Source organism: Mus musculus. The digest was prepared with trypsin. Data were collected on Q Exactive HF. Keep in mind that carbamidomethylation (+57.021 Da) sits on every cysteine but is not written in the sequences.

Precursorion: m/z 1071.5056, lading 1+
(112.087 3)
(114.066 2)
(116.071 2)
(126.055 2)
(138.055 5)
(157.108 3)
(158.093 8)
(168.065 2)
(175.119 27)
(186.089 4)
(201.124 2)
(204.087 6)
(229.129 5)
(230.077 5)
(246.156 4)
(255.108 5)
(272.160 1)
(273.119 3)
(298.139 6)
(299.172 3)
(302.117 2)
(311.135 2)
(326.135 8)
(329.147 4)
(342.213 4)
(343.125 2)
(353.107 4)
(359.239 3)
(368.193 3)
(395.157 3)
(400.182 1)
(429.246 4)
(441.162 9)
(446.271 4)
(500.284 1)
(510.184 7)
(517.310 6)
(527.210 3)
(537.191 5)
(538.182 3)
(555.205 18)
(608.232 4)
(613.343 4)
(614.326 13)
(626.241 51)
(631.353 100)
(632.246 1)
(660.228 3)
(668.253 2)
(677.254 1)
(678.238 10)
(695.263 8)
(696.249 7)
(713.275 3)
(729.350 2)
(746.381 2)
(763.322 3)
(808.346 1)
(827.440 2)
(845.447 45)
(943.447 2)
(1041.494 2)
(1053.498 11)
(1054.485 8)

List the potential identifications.
[-17.0265]-QDVDNASLAR
Match confidence: 99%

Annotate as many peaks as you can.
y1 175.119
y2 246.156
y3 359.239
y4 446.271
y5 517.310
y6 631.353
y7 746.381
y8 845.447
b3 326.135
b4 441.162
b5 555.205
b6 626.241
b7 713.275
y1-H2O 157.108
y5-NH3 500.284
y6-H2O 613.343
y6-NH3 614.326
y7-NH3 729.350
y8-H2O 827.440
y9-NH3 943.447
b5-H2O 537.191
b5-NH3 538.182
b6-H2O 608.232
b7-H2O 695.263
b7-NH3 696.249
b8-H2O 808.346
a3 298.139
a5 527.210
prec-H2O 1053.498
prec-NH3 1054.485
internal-NA-CO 158.093
internal-NA 186.089
internal-SL 201.124
internal-DN 230.077
internal-NAS-H2O 255.108
internal-ASL 272.160
internal-NAS 273.119
internal-VDN 329.147
internal-VDNA 400.182
imm(R-NH3) 112.087

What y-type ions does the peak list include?
y1, y2, y3, y4, y5, y6, y7 and y8.